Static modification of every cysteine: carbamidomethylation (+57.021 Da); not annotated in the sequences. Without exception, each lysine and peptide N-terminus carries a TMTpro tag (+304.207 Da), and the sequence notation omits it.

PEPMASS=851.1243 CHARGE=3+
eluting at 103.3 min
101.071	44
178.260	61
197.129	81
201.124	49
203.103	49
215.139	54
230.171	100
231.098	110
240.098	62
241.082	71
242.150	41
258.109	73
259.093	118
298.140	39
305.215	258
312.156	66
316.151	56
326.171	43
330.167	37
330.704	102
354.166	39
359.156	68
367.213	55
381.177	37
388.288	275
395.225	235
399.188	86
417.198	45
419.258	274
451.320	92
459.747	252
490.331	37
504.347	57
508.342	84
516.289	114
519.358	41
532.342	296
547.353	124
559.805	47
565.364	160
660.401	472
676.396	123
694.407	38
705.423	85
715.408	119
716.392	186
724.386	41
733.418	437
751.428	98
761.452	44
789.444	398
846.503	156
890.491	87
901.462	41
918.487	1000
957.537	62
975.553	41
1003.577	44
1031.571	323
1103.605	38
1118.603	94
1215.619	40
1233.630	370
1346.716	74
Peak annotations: 451.320 = y1 +K, 508.342 = y2 +G, 565.364 = y3 +G, 694.407 = y4 +E, 751.428 = y5 +G, 975.553 = y7 +Q(-nh3)L, 419.258 = b1 +N, 532.342 = b2 +L, 660.401 = b3 +Q, 789.444 = b4 +E, 918.487 = b5 +E, 1031.571 = b6 +I, 1118.603 = b7 +S, 1233.630 = b8 +D, 1346.716 = b9 +L, 490.331 = y2-H2O, 547.353 = y3-H2O, 676.396 = y4-H2O, 733.418 = y5-H2O, 367.213 = y5-H2O²⁺, 846.503 = y6-H2O, 957.537 = y7-H2O, 901.462 = b5-NH3, 1215.619 = b8-H2O, 504.347 = a2, 761.452 = a4, 890.491 = a5, 1003.577 = a6, 197.129 = int. LT-H2O, 201.124 = int. IS, 203.103 = int. TE-CO, 215.139 = int. LT, 231.098 = int. TE, 240.098 = int. QE-H2O, 241.082 = int. EQ(-nh3), 242.150 = int. LQ, 258.109 = int. QE, 259.093 = int. EE, 298.140 = int. ISD-H2O, 312.156 = int. EIS-H2O, 316.151 = int. ISD, 330.167 = int. EIS, 354.166 = int. EQ(-nh3)L, 417.198 = int. SDLT, 101.071 = Imm-Q, 305.215 = cleaved tag
Rank 1: NLQEEISDLTEQ(-nh3)LGEGGK
Posterior probability: 0.40
Alternatives: another sequence or form [0.60]

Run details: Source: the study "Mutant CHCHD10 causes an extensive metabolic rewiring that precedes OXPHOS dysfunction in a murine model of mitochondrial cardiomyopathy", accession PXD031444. The material is from Mus musculus. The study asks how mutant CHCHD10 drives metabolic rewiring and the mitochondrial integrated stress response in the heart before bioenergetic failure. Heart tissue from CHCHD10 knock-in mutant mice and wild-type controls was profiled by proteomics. Sample conditions: material: heart. enzyme=trypsin. Setup: Orbitrap Fusion Lumos, HCD.